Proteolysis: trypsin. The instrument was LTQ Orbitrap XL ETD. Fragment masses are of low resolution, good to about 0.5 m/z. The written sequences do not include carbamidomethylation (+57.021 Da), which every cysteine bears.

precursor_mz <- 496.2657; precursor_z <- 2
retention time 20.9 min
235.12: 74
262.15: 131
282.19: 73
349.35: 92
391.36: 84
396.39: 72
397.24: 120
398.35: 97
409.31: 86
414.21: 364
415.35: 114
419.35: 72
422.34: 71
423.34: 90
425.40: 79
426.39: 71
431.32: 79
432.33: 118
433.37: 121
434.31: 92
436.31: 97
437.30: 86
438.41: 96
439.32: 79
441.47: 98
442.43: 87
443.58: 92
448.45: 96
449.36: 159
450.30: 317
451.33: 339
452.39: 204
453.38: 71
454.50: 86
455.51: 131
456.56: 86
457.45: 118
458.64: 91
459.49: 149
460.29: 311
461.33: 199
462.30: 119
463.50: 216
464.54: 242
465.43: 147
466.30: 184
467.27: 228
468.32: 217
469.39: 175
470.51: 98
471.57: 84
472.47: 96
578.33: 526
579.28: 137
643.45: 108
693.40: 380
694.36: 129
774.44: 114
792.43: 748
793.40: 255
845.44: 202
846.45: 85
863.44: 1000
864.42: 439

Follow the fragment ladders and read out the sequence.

For precursor m/z 496.2657 and charge 2+: neutral mass 990.517 Da.

y-ion ladder, read starting at the C-terminus, from H2O plus a proton (19.018):
y(n) 349.35: +330.33 = an unresolved gap
y(n) 578.33: +228.98 = a gap consistent with D + N, or K/Q + T
y(n) 693.40: +115.07 = D
y(n) 792.43: +99.03 = V
y(n) 863.44: +71.01 = A
Step from the last y ion to MH+: 128.08 = K/Q

b-ion series, N-terminus onward, starting at 1.007 (a proton):
b(n) 414.21: +413.20 = an unresolved gap
b(n) 643.45: +229.24 = a gap consistent with D + N, or K/Q + T
b(n) 774.44: +130.99 = M
b(n) 845.44: +71.00 = A
Gap from the last b ion to MH+ - H2O: 128.07 = K/Q

Sequence with mass gaps: (K/Q)AVD<229.24>MA(K/Q).

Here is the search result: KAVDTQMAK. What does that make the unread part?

TQ accounts for the 229.24 gap (calc. 229.106).
The whole peptide comes to 990.517 Da, against 990.517 measured.

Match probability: 0.99
Annotation: 282.19 [b3-NH3] | 349.35 [y3] | 396.39 [b4-H2O] | 397.24 [b4-NH3] | 414.21 [b4] | 415.35 [b4 iso1] | 432.33 [y8^2] | 460.29 [y4-NH3] | 578.33 [y5] | 579.28 [y5 iso1] | 643.45 [b6] | 693.40 [y6] | 694.36 [y6 iso1] | 774.44 [b7] | 792.43 [y7] | 793.40 [y7 iso1] | 845.44 [b8] | 863.44 [y8] | 864.42 [y8 iso1]